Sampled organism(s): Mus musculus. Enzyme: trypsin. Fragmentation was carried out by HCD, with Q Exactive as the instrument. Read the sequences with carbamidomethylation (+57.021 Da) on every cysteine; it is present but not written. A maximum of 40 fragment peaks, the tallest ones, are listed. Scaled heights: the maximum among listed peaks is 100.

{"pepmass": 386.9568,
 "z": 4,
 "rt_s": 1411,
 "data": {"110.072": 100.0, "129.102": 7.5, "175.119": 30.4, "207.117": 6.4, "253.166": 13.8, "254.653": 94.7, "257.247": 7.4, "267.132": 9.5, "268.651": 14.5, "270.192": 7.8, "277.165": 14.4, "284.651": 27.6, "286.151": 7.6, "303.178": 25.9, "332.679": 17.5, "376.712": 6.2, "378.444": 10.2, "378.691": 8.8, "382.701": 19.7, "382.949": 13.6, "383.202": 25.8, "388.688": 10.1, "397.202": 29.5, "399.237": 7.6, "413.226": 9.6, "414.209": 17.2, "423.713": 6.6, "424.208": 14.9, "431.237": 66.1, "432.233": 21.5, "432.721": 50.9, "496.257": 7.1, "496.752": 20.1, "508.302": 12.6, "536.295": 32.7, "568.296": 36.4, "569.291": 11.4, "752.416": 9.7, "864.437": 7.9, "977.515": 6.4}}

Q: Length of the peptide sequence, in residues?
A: The peptide has 12 residues.

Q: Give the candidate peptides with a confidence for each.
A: {"LREHQEALHQQR": "99%"}

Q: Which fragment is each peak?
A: imm H (110.072), y_1+ (175.119), b_2-NH3+ (253.166), b_4++ (268.651), b_2+ (270.192), y_4++ (284.651), y_2-NH3+ (286.151), y_2+ (303.178), b_5++ (332.679), y_6++ (376.712), p-NH3++++ (382.701), p-NH3++++ isotope (382.949), b_6-NH3++ (388.688), b_6++ (397.202), b_3+ (399.237), y_3-H2O+ (413.226), y_3-NH3+ (414.209), b_7-H2O++ (423.713), b_7-NH3++ (424.208), y_3+ (431.237), b_7++ (432.721), y_8-H2O++ (496.257), y_8-NH3++ (496.752), a_4+ (508.302), b_4+ (536.295), y_4+ (568.296), y_6+ (752.416), b_7+ (864.437), b_8+ (977.515)

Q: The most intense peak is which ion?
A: m/z 110.072 corresponds to imm H, i.e. the immonium ion of histidine.

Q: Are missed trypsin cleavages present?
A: Cleavage did not occur after R2; the total is 1.

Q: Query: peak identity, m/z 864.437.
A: Assignment for m/z 864.437: b_7+, i.e. the first 7 residues (LREHQEA), charge 1+.

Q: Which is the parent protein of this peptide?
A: Golgi integral membrane protein 4 (Golim4, Q8BXA1), residues 390 to 401.